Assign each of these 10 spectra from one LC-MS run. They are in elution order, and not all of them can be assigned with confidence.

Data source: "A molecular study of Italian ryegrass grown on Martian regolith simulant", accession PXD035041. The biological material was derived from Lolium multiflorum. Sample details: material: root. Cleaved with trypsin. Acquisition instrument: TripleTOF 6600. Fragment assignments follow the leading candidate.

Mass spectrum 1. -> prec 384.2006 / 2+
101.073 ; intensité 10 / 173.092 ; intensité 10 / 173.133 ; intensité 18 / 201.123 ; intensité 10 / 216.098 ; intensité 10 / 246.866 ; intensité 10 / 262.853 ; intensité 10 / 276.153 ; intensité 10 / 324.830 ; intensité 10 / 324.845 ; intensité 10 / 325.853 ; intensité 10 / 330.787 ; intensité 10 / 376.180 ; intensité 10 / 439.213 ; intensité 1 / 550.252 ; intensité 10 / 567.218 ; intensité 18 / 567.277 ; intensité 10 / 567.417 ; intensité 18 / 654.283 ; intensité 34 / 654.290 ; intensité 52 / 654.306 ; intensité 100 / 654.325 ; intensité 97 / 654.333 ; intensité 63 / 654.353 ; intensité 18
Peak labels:
- y2 +EK, 276.153
- y5 +GYA, 567.277
- y6 +S, 654.306
- b2 +LS, 201.123
- y5-NH3, 550.252
- a2, 173.133
Call: LSGYAEK
Certainty: likely

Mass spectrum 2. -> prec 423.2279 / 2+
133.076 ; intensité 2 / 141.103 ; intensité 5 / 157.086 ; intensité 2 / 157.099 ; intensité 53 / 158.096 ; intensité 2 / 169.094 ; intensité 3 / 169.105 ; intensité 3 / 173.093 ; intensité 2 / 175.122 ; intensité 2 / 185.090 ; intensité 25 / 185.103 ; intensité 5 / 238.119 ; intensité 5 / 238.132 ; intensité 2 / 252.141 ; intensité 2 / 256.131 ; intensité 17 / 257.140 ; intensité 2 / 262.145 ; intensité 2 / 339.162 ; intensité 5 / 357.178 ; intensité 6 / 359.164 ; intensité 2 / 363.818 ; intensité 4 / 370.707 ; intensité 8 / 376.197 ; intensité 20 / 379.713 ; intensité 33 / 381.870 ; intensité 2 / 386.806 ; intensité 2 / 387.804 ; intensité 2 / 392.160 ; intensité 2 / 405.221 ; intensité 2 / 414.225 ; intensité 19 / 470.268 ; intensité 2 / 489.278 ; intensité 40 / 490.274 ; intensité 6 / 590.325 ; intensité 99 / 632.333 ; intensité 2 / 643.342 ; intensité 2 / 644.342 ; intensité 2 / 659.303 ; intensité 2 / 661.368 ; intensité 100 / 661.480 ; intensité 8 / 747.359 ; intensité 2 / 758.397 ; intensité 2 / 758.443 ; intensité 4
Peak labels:
- y1 +R, 175.122
- y4 +EGK, 489.278
- y5 +T, 590.325
- y6 +A, 661.368
- y7 +P, 758.397
- y7++, 379.713
- b2 +SP, 185.090
- b3 +A, 256.131
- b4 +T, 357.178
- y1-NH3, 158.096
- y6-H2O, 643.342
- y6-NH3, 644.342
- y7-H2O++, 370.707
- b3-H2O, 238.119
- b4-H2O, 339.162
- a2, 157.099
- prec-H2O++, 414.225
- internal-PA-CO, 141.103
- internal-PA, 169.094
- internal-AT, 173.093
- y4 iso1, 490.274
Call: SPATEGKR
Certainty: likely

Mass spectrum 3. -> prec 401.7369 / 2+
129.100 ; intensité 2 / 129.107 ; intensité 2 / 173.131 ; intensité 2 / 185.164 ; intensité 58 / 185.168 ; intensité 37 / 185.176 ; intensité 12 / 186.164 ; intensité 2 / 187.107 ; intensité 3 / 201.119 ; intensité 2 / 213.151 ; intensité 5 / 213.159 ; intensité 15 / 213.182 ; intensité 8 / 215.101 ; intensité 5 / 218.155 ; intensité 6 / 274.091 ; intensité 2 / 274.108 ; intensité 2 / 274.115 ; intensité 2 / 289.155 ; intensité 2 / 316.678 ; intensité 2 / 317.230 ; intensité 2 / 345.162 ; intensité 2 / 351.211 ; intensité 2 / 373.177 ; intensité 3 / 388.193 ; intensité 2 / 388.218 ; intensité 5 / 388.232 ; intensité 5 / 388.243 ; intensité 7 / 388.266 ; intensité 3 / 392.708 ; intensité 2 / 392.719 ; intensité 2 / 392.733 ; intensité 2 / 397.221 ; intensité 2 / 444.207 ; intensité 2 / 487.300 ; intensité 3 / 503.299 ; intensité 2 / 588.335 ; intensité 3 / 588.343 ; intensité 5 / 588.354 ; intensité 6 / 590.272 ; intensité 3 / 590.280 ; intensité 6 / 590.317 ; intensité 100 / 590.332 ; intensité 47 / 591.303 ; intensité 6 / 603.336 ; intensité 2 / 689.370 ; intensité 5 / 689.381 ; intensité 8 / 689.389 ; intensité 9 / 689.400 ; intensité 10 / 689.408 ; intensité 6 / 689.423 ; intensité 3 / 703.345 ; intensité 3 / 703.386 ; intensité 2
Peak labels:
- y2 +AK, 218.155
- y3 +V, 317.230
- y4 +A, 388.266
- y5 +D, 503.299
- y6 +S, 590.317
- y7 +V, 689.381
- b2 +LV, 213.159
- y1-H2O, 129.107
- y2-NH3, 201.119
- b4-H2O, 397.221
- a2, 185.164
- prec-H2O++, 392.733
- internal-SDA, 274.108
- internal-VSDA, 373.177
- a2 iso1, 186.164
Call: LVSDAVAK
Certainty: probable
Modified residues: none | Backbone bonds with an ion: 6 of 7

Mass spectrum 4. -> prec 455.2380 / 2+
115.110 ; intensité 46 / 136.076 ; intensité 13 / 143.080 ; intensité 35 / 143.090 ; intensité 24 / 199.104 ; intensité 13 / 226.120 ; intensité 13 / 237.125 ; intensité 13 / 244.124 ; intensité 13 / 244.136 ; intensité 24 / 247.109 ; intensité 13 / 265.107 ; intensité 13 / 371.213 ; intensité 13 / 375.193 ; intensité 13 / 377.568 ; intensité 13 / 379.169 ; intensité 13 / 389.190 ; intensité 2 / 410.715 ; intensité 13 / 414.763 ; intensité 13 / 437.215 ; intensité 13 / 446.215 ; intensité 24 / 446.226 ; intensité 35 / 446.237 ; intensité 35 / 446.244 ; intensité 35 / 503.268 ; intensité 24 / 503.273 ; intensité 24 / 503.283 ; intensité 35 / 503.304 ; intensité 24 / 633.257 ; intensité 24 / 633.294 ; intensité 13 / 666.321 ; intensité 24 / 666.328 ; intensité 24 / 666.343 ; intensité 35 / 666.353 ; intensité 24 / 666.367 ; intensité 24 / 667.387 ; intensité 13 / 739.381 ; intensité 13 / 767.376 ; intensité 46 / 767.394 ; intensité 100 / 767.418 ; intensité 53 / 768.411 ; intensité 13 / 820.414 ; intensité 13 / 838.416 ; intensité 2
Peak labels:
- y4, 503.283
- y5 +Y, 666.343
- y6 +T, 767.394
- y7 +A, 838.416
- b2 +AA, 143.080
- b3 +T, 244.124
- y3-NH3, 371.213
- y6-H2O++, 375.193
- y7-H2O, 820.414
- y7-H2O++, 410.715
- b3-H2O, 226.120
- b4-H2O, 389.190
- b6-NH3, 633.257
- prec-H2O++, 446.237
- immonium Y, 136.076
Call: AATYDQIK
Certainty: probable
Modified residues: none | Backbone bonds with an ion: 4 of 7

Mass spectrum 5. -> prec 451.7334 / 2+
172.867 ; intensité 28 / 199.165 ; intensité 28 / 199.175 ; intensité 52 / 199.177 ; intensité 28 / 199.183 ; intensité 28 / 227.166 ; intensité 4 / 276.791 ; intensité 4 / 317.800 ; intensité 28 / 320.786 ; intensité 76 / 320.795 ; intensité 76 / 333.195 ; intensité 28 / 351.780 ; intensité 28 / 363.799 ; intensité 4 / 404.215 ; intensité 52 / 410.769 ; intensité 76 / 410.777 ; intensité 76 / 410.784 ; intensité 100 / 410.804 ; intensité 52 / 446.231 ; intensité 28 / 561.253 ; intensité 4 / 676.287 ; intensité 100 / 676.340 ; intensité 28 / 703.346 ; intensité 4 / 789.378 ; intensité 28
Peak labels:
- y4, 446.231
- y5 +D, 561.253
- y6 +D, 676.287
- y7 +I, 789.378
- b2 +LI, 227.166
- a2, 199.183
Call: LIDDAEAR
Certainty: probable
Modified residues: none | Backbone bonds with an ion: 4 of 7

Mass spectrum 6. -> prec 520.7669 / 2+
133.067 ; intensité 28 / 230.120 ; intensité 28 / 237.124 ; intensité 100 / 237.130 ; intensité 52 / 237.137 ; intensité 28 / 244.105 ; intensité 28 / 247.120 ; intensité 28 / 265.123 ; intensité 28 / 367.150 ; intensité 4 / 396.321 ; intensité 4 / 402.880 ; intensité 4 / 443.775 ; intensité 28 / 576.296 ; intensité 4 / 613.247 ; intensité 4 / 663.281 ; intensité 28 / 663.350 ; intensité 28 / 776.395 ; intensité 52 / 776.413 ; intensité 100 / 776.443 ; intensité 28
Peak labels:
- y6, 576.296
- y7 +S, 663.350
- y8 +I, 776.413
- b2 +TY, 265.123
- a2, 237.124
Call: TYISGDGISK
Certainty: probable
Modified residues: none | Backbone bonds with an ion: 3 of 9

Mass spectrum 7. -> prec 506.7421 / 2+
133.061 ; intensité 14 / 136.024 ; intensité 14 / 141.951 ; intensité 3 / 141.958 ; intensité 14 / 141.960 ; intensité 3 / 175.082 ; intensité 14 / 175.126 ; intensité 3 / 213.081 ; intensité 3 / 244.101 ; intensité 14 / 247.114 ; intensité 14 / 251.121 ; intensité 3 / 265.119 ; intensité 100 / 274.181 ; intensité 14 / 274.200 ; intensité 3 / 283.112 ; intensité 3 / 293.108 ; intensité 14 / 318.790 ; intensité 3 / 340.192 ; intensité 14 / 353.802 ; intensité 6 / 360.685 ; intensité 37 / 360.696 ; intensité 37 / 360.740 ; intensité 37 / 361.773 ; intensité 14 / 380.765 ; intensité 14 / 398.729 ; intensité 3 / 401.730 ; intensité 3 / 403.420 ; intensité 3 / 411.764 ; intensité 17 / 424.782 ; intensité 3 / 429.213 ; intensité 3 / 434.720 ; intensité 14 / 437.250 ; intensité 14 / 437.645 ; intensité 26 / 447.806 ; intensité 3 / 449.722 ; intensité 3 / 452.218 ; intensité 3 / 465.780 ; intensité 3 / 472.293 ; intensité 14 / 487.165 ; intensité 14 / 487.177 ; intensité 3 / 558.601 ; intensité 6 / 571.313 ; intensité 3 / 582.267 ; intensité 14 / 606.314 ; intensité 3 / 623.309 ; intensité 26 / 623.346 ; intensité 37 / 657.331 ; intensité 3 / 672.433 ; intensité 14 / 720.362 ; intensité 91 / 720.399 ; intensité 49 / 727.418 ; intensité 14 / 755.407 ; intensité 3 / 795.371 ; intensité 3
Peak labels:
- y2 +VR, 274.181
- y3 +Y, 437.250
- y5 +DA, 623.309
- y6 +P, 720.362
- y6++, 360.685
- b2 +EY, 293.108
- b4-H2O, 487.177
- a2, 265.119
Call: EYPDAYVR
Certainty: likely

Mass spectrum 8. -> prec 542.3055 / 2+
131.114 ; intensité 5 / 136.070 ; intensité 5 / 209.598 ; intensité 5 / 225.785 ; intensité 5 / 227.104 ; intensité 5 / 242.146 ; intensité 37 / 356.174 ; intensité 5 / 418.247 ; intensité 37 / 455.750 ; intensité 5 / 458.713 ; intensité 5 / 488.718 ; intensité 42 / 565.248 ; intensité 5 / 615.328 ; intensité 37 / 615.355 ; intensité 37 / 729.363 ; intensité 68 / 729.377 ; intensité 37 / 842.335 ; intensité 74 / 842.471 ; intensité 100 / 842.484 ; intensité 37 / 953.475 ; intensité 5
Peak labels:
- y5, 615.328
- y6 +N, 729.377
- y7 +I, 842.471
- b2 +LQ, 242.146
- y6-H2O++, 356.174
- y8-NH3, 953.475
Call: LQINPELEK
Certainty: probable
Modified residues: none | Backbone bonds with an ion: 3 of 8

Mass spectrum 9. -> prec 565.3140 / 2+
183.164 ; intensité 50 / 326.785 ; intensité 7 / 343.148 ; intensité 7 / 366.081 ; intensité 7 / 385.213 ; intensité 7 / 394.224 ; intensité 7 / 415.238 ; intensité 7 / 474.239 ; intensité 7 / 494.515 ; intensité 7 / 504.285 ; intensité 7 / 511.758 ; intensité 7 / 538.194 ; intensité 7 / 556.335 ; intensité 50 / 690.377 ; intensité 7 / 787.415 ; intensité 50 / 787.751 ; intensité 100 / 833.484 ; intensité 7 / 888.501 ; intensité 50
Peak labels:
- y4, 504.285
- y6 +SV, 690.377
- y7 +P, 787.415
- y7++, 394.224
- y8 +T, 888.501
- y7-H2O++, 385.213
- prec-H2O++, 556.335
Call: QITPSVLSER
Certainty: probable
Modified residues: none | Backbone bonds with an ion: 4 of 9

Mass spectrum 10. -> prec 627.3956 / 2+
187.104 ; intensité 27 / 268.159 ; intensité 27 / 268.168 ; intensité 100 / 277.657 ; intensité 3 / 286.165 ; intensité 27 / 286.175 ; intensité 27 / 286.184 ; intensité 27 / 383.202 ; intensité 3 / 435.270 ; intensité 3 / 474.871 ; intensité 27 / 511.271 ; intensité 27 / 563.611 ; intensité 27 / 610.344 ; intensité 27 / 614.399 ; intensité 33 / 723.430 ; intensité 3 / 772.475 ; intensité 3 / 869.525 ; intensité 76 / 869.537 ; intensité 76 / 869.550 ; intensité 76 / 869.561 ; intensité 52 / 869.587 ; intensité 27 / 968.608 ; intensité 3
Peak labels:
- y6, 614.399
- y8 +SA, 772.475
- y9 +P, 869.550
- y9++, 435.270
- y10 +V, 968.608
- b2 +VS, 187.104
- b3 +V, 286.175
- b3-H2O, 268.168
Call: VSVVPSAAALVIK
Certainty: probable
Modified residues: none | Backbone bonds with an ion: 5 of 12